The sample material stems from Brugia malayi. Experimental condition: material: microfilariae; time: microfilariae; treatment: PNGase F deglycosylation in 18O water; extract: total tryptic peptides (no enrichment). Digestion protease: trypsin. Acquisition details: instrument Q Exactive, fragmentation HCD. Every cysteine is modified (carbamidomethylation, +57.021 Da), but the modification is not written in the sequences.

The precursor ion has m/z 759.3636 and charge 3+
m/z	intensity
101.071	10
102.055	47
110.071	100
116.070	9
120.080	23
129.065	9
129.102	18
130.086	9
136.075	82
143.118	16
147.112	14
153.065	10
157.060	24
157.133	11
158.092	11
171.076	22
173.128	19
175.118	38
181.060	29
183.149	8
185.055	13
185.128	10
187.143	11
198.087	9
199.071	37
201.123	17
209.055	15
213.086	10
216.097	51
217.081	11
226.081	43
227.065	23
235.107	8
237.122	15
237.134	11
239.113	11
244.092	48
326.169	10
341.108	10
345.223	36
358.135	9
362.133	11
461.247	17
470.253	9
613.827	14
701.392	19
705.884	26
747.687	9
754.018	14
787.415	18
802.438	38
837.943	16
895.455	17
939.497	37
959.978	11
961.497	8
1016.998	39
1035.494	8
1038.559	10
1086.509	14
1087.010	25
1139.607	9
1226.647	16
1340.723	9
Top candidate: NENEDTYALSTVHTLQDAVR
ID confidence: 0.99
Alternative assignments: none in contention
Mods: none
Molecular formula: C95H150N28O37
Precursor mass error: -1.2 ppm
Backbone bonds with an ion: 14 of 19
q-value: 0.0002
Measured neutral mass: 2275.069 Da
Residues whose order the peaks leave open: N1-E2, A8-L9, L15-D17, A18-V19
Labelled peaks: 175.12 -> y1; 345.22 -> y3; 701.39 -> y6; 802.44 -> y7; 939.50 -> y8; 470.25 -> y8++; 1038.56 -> y9; 1139.61 -> y10; 1226.65 -> y11; 613.83 -> y11++; 705.88 -> y13++; 787.42 -> y14++; 837.94 -> y15++; 895.46 -> y16++; 959.98 -> y17++; 1017.00 -> y18++; 244.09 -> b2; 358.14 -> b3; 158.09 -> y1-NH3; 461.25 -> y8-H2O++; 226.08 -> b2-H2O; 227.07 -> b2-NH3; 341.11 -> b3-NH3; 216.10 -> a2; 157.13 -> int AL-CO; 173.13 -> int LS-CO; 185.13 -> int AL; 199.07 -> int DT-H2O; 201.12 -> int LS; 217.08 -> int DT; 235.11 -> int YA; 237.13 -> int VH; 239.11 -> int HT; 101.07 -> imm Q; 102.06 -> imm E; 110.07 -> imm H; 136.08 -> imm Y